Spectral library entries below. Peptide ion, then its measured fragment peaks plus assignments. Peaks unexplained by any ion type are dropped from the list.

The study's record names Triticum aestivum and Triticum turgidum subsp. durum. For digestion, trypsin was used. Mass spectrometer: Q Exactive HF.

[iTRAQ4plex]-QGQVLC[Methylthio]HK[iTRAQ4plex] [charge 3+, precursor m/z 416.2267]
```
110.0712|0.49 "immonium H"
145.1090|0.31 "cleaved tag"
273.1665|0.09 "b1"
289.1375|0.09 "y3++"
291.2144|0.90 "y1"
410.2624|0.06 "y2-H2O"
428.2719|0.75 "y2"
430.2510|0.15 "a3"
458.2467|1.00 "b3"
529.3188|0.26 "a4"
557.3144|0.74 "b4"
577.2680|0.51 "y3"
670.3931|0.10 "b5"
690.3537|0.14 "y4"
```
Estimated probability: 0.99

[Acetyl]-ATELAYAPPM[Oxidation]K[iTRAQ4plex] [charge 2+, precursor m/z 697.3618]
```
102.0551|0.05 "immonium E"
136.0755|0.03 "immonium Y"
145.1088|0.06 "cleaved tag"
197.0914|0.15 "b2-H2O"
213.0862|0.07 "TE-H2O internal"
215.1018|0.11 "b2"
231.0971|0.10 "TE internal"
291.2148|0.09 "y1"
316.1495|0.02 "a3"
326.1329|0.48 "b3-H2O"
344.1435|0.69 "b3"
374.2504|0.05 "y2-CH4SO"
429.2328|0.04 "a4"
438.2495|0.04 "y2"
439.2179|0.04 "b4-H2O"
457.2270|0.61 "b4"
471.3040|0.23 "y3-CH4SO"
510.2560|0.03 "b5-H2O"
528.2646|0.38 "b5"
535.3022|0.17 "y3"
568.3559|1.00 "y4-CH4SO"
632.3536|0.98 "y4"
639.3940|0.16 "y5-CH4SO"
691.3234|0.04 "b6"
703.3905|0.22 "y5"
802.4545|0.06 "y6-CH4SO"
866.4586|0.10 "y6"
873.4915|0.06 "y7-CH4SO"
937.4892|0.07 "y7"
```
Estimated probability: 0.99